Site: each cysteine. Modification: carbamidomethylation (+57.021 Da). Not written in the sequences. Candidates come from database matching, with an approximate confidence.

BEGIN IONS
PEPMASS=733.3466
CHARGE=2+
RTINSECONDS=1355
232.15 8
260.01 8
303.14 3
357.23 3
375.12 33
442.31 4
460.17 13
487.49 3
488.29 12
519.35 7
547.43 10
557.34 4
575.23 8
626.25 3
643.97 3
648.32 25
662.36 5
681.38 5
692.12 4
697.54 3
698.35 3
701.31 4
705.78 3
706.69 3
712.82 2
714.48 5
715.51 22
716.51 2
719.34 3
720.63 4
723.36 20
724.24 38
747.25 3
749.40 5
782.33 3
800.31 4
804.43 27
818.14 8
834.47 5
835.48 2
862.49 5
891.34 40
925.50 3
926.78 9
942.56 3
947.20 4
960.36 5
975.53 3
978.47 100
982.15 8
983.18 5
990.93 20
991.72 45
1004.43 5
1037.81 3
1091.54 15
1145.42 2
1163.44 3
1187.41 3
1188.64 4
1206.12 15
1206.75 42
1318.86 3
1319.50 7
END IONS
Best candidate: CVDISSGVETDGVK 0.99
Modified residues: only the fixed ones
Molecular formula: C59H100N16O25S
Calculated monoisotopic mass: 1464.6766 Da
Matched intensity: 66%
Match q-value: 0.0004
Termini: one end was not made by the enzyme
Order not fixed by the main ion series: C1-V2, T10-D11, G12-V13
Ion assignments: 232.15: a2 | 260.01: b2 | 303.14: y3 | 357.23: b3-H2O | 375.12: b3 | 460.17: a4 | 488.29: b4 | 519.35: y5 | 547.43: a5 | 557.34: b5-H2O | 575.23: b5 | 648.32: y6 | 662.36: b6 | 701.31: b7-H2O | 719.34: b7 | 724.24: p-H2O²⁺ | 747.25: y7 | 800.31: b8-H2O | 804.43: y8 | 818.14: b8 | 891.34: y9 | 947.20: b9 | 960.36: y10-H2O | 978.47: y10 | 1091.54: y11 | 1145.42: b11-H2O | 1163.44: b11 | 1188.64: y12-H2O | 1206.75: y12 | 1319.50: b13

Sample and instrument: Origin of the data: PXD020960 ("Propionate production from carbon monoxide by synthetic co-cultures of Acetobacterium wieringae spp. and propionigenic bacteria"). Species listed for the study: Acetobacterium wieringae and Anaerotignum neopropionicum DSM 3847. Recorded for this sample: strain: Acetobacterium wieringae strain JM + Anaerotignum neopropionicum DSM 3847; material: cell pellet; treatment: carbon monoxide with 20 mM acetate; medium: basal medium with 1 mM formate, 0.1 g/L yeast extract, 20 mM acetate, CO/N2/CO2 (50:30:20) headspace; time: day 15; extract: SDS lysate, in-gel trypsin digest; fraction: gel slice 3. The sample was digested using trypsin. The measurements used LTQ Orbitrap as the mass spectrometer and CID for fragmentation. Expect fragment mass errors of up to 0.5 m/z.